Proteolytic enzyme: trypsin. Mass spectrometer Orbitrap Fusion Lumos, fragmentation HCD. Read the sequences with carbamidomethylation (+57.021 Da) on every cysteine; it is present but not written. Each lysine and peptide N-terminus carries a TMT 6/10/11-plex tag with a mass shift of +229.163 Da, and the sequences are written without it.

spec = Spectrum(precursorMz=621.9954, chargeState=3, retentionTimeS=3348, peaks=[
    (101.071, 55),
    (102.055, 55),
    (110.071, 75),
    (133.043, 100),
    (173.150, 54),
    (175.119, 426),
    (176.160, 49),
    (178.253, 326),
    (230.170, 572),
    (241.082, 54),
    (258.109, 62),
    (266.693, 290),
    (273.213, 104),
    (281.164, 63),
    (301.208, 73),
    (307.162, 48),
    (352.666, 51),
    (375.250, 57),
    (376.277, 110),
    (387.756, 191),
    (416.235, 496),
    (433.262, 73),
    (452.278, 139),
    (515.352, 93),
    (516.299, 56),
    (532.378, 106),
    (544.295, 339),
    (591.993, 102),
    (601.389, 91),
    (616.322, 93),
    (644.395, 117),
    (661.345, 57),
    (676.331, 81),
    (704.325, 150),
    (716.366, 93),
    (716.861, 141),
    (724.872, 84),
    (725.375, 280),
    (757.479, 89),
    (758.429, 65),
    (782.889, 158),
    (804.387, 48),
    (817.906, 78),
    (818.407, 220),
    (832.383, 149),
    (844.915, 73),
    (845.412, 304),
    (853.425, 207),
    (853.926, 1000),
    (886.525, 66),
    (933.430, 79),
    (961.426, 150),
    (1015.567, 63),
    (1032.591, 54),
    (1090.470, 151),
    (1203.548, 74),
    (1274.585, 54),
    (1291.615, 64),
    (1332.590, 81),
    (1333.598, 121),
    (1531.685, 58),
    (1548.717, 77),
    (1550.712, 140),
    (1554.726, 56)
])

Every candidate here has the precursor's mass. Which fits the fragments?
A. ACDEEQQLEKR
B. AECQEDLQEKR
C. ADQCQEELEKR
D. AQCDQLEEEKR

Choice C (ADQCQEELEKR). Counting the matched b and y ions gives 8 for A, 6 for B, 16 for C and 9 for D.

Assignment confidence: confident, 99%
Ion assignments:
mz,ion
175.119,y1 +R
532.378,y2 +K
266.693,y2^2
387.756,y4^2 +LE
452.278,y5^2 +E
1032.591,y6 +E
724.872,y9^2 +QCQ
301.208,b1 +A
416.235,b2 +D
544.295,b3 +Q
704.325,b4 +C
832.383,b5 +Q
961.426,b6 +E
1090.470,b7 +E
1203.548,b8 +L
1332.590,b9 +E
515.352,y2-NH3
644.395,y3-NH3
757.479,y4-NH3
886.525,y5-NH3
1015.567,y6-NH3
716.366,y9-NH3^2
273.213,a1
516.299,a3
676.331,a4
804.387,a5
933.430,a6
616.322,p-NH3^3
258.109,internal QE
101.071,Imm-Q
102.055,Imm-E
133.043,Imm-C(cam)
230.170,tag ion
716.861,y9-NH3^2 M+1
1333.598,b9 M+1